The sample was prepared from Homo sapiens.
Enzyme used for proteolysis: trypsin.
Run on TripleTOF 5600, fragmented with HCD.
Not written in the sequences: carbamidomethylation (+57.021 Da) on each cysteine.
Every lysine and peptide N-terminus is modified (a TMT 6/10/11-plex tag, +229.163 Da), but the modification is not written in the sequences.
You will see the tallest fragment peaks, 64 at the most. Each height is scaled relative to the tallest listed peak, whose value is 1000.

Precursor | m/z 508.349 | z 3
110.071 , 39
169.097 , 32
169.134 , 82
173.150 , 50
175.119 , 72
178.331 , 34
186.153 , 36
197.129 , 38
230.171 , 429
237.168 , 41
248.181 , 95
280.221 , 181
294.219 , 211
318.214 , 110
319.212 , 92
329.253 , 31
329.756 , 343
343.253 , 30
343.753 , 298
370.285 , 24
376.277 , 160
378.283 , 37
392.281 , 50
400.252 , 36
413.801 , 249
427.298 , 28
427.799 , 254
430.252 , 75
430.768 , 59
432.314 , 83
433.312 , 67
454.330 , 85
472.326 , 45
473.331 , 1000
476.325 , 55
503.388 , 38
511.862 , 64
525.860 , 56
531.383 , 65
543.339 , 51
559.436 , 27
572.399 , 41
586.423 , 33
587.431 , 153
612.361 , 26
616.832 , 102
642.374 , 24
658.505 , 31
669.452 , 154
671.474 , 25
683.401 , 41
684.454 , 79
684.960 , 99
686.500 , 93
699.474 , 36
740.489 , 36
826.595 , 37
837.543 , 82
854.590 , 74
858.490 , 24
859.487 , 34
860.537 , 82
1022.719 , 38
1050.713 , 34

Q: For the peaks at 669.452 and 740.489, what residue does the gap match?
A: Gap of 71.037 observed, consistent with residue mass 71.037 for alanine (A).

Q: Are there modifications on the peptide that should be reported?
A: No, nothing to report.

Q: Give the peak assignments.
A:
376.277  y1
473.331  y2
237.168  y2++
572.399  y3
669.452  y4
740.489  y5
837.543  y6
587.431  b1
294.219  b1++
686.500  b2
343.753  b2++
392.281  b3++
854.590  b4
427.799  b4++
476.325  b5++
1050.713  b6
525.860  b6++
559.436  a1
658.505  a2
826.595  a4
1022.719  a6
169.097  internal PA
169.134  internal VP-CO
197.129  internal VP
230.171  whole tag

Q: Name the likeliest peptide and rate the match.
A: KVPAPVPK (prob. 99%)

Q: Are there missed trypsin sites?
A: 1; cleavage was missed after K1.

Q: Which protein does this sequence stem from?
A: Titin (TTN, Q8WZ42), residues 10519 to 10526.

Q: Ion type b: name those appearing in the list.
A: b1, b2, b3, b4, b5 and b6.